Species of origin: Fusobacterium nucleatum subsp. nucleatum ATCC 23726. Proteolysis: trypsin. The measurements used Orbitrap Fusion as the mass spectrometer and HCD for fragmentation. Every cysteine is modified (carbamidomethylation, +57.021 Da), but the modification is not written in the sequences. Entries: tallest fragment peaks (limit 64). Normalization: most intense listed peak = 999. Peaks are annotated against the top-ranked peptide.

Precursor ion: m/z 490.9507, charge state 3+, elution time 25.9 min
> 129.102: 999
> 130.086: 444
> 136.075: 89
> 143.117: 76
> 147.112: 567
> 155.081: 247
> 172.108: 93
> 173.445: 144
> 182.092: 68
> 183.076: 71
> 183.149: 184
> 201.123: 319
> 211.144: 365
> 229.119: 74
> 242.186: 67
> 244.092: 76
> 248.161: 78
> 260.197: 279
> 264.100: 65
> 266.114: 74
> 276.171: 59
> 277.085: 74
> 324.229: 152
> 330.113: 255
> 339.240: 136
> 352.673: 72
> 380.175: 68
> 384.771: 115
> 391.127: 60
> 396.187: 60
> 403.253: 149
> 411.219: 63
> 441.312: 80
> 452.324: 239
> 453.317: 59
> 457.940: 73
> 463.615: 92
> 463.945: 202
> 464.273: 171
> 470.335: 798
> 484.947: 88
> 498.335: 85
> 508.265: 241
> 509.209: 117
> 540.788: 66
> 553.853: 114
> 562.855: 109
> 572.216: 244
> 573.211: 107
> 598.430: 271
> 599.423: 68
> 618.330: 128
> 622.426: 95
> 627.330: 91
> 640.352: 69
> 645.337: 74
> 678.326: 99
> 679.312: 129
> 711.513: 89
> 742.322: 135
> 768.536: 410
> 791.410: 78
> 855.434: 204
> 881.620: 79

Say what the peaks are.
{"147.112": "y1", "260.197": "y2", "470.335": "y4", "598.430": "y5", "711.513": "y6", "768.536": "y7", "384.771": "y7^2+", "881.620": "y8", "441.312": "y8^2+", "498.335": "y9^2+", "562.855": "y10^2+", "129.102": "y1-18", "130.086": "y1-17", "242.186": "y2-18", "452.324": "y4-18", "553.853": "y10-18^2+", "182.092": "b2-18", "183.076": "b2-17", "330.113": "b3-17", "572.216": "b5-18", "742.322": "b7-18", "172.108": "a2", "484.947": "precursor-18^3+", "183.149": "internal PL-28", "211.144": "internal PL", "244.092": "internal EN", "277.085": "internal M[Oxidation]E", "324.229": "internal PLI", "339.240": "internal IKP", "391.127": "internal M[Oxidation]EN"}

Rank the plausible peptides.
QAM[Oxidation]ENLGIKPLIK, firm, 99%

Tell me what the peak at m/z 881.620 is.
m/z 881.620: y8, the last 8 residues (LGIKPLIK), charge 1+.

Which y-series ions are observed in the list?
y1, y2, y4, y5, y6, y7, y8, y9 and y10.